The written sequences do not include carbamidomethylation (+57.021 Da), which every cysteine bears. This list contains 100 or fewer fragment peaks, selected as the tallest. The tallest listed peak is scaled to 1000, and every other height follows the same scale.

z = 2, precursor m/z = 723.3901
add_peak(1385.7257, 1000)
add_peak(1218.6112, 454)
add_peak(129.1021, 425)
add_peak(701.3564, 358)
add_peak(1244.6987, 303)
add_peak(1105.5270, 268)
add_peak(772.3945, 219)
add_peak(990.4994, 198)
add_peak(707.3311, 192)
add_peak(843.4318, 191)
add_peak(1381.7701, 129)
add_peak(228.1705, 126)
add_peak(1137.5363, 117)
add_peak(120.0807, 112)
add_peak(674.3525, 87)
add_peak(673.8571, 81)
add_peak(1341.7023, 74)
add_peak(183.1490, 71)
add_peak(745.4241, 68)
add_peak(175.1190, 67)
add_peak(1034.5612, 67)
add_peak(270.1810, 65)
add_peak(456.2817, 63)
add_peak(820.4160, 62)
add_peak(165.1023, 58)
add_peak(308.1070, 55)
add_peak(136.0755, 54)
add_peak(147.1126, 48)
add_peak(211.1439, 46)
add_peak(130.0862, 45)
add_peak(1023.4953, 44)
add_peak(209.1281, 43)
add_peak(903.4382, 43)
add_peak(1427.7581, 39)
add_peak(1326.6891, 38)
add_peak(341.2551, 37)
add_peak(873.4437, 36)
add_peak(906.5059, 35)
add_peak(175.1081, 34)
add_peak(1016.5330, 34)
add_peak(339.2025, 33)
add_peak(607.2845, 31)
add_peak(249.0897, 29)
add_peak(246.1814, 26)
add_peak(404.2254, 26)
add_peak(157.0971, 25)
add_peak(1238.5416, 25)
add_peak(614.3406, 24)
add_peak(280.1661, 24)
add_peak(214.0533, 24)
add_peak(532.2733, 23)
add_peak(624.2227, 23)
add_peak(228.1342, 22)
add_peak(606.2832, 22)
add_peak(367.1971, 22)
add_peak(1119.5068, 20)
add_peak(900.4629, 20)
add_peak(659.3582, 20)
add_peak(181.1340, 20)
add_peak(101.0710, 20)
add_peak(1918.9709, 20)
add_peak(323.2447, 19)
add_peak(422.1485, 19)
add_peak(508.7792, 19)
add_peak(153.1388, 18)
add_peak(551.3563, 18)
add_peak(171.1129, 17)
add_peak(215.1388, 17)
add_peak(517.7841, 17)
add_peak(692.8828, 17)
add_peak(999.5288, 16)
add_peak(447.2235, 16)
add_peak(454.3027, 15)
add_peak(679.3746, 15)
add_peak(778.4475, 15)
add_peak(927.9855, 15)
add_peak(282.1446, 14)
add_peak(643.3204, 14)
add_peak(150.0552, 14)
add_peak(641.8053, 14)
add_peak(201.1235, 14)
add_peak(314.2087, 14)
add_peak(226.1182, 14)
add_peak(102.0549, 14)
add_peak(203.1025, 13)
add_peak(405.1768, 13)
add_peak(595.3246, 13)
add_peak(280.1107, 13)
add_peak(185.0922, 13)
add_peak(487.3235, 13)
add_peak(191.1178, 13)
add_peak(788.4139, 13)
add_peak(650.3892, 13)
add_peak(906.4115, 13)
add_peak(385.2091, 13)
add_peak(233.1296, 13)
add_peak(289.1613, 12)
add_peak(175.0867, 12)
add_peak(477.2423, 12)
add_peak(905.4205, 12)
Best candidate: VKLDFAAPAEAGTR - 0.99
PTMs: none
Chemical formula: C64H104N18O20
Calculated monoisotopic mass: 1444.7674 Da
Precursor error: -1.2 ppm
Bonds covered: 9 of 13
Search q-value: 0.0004
Protein match: RNA helicase (LOC107814777, A0A1S4C3M1)
Location: 2132-2145
Order taken from the database: P8-E10, A11-T13
Explained peaks:
102.0549: Imm-E
120.0807: Imm-F
175.1190: y1
211.1439: b2-NH3
228.1705: b2
323.2447: b3-H2O
341.2551: b3
404.2254: y4
405.1768: internal-DFAA
447.2235: internal-LDFA
456.2817: b4
673.8571: y13++
674.3525: y13++ isotope
701.3564: y7
745.4241: b7
772.3945: y8
843.4318: y9
990.4994: y10
1105.5270: y11
1218.6112: y12

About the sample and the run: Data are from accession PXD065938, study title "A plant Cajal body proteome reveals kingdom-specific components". This one is from Nicotiana benthamiana. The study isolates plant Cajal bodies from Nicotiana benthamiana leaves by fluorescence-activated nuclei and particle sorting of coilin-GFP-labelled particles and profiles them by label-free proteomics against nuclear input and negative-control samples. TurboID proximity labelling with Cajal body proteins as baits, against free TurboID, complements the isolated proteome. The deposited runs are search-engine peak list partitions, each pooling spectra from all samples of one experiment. Sample details: material: leaf nuclear fractions and isolated Cajal bodies; extract: fluorescence-activated sorted nuclei and particles, crosslink reversed; method: label-free, Orbitrap Exploris 480, top20 HCD; pooled peak list. The peptides come from proteins digested with trypsin. Peaks come from MaxQuant's processed lists, in which most multiply charged fragments are given as 1+.